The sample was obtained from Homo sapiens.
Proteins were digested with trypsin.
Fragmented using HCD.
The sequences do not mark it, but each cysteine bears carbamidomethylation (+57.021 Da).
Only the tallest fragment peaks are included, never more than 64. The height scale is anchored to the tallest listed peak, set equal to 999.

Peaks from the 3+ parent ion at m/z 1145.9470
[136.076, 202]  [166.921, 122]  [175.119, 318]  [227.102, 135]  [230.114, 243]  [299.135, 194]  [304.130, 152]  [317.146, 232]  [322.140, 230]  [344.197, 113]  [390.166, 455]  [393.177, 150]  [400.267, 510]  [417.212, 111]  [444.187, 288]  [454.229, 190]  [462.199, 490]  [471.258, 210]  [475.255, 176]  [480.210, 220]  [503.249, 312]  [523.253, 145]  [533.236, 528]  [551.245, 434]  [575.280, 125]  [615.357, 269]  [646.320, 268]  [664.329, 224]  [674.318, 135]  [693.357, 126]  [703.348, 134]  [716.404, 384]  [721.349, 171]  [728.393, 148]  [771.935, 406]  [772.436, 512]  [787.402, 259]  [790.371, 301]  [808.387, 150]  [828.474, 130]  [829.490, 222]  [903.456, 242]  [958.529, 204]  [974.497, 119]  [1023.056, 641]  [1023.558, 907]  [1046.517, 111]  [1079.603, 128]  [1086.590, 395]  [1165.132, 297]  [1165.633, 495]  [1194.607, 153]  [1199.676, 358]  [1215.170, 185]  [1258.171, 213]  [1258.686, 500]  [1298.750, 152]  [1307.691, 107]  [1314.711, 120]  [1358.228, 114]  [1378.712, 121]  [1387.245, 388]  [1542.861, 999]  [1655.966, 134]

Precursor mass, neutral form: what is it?
Applying (m/z − 1.00728) × 3 yields 3434.819 Da.

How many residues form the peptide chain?
It contains 32 residues.

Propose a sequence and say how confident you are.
{"SAASYALGSISVGNLPEYLPFVLQEITSQPKR": 0.99}

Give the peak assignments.
175.119 is y1 | 400.267 is y3 | 615.357 is y5 | 716.404 is y6 | 829.490 is y7 | 958.529 is y8 | 1086.590 is y9 | 1199.676 is y10 | 1298.750 is y11 | 1542.861 is y13 | 771.935 is y13 2+ | 828.474 is y14 2+ | 1023.056 is y17 2+ | 1079.603 is y18 2+ | 1165.132 is y20 2+ | 1258.171 is y22 2+ | 1314.711 is y23 2+ | 1358.228 is y24 2+ | 230.114 is b3 | 317.146 is b4 | 480.210 is b5 | 551.245 is b6 | 664.329 is b7 | 721.349 is b8 | 808.387 is b9 | 471.258 is y8-NH3 2+ | 299.135 is b4-H2O | 462.199 is b5-H2O | 533.236 is b6-H2O | 646.320 is b7-H2O | 703.348 is b8-H2O | 790.371 is b9-H2O | 903.456 is b10-H2O | 523.253 is a6 | 693.357 is a8 | 227.102 is PE internal | 304.130 is ASY-H2O internal | 322.140 is ASY internal | 344.197 is PFV internal | 390.166 is PEY internal | 393.177 is AASY internal | 454.229 is NLPE internal | 503.249 is LPEY internal | 136.076 is immonium Y | 772.436 is y13 2+ M+1 | 1023.558 is y17 2+ M+1 | 1165.633 is y20 2+ M+1

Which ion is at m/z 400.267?
The ion at m/z 400.267 is y3, corresponding to the last 3 residues (PKR), charge 1+.

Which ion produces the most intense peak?
The m/z 1542.861 peak is y13, meaning the last 13 residues (PFVLQEITSQPKR), charge 1+.

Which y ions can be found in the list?
y1, y3, y5, y6, y7, y8, y9, y10, y11, y13, y14, y17, y18, y20, y22, y23 and y24.